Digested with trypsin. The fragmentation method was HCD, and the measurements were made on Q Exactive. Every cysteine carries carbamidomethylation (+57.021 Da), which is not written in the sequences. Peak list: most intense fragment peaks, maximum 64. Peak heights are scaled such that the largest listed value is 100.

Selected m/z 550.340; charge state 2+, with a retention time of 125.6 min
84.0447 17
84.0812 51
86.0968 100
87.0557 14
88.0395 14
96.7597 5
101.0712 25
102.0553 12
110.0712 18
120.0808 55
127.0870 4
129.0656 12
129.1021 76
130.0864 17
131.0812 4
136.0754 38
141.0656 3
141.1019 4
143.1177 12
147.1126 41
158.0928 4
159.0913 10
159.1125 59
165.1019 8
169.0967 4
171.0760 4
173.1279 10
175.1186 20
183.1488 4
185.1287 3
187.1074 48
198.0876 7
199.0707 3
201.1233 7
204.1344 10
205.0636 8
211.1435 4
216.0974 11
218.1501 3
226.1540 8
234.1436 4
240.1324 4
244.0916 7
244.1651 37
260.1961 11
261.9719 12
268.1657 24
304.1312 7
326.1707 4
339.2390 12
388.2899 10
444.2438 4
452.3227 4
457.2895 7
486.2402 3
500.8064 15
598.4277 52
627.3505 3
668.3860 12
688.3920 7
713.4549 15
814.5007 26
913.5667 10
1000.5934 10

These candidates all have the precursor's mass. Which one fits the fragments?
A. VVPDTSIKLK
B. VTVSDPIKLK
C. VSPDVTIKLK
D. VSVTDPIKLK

Answer: D
Count the b and y ions that match: 5 for A, 8 for B, 8 for C and 11 for D.

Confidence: very high, 99%
Interpreted peaks: {"147.1126": "y1", "260.1961": "y2", "388.2899": "y3", "598.4277": "y5", "713.4549": "y6", "814.5007": "y7", "913.5667": "y8", "457.2895": "y8^2", "1000.5934": "y9", "500.8064": "y9^2", "187.1074": "b2", "129.1021": "y1-H2O", "130.0864": "y1-NH3", "169.0967": "b2-H2O", "268.1657": "b3-H2O", "159.1125": "a2", "173.1279": "VT-CO internal", "183.1488": "PI-CO internal", "201.1233": "VT internal", "211.1435": "PI internal", "326.1707": "DPI internal", "339.2390": "PIK internal", "452.3227": "PIKL internal", "84.0812": "imm. K-NH3", "86.0968": "imm. L/I", "88.0395": "imm. D"}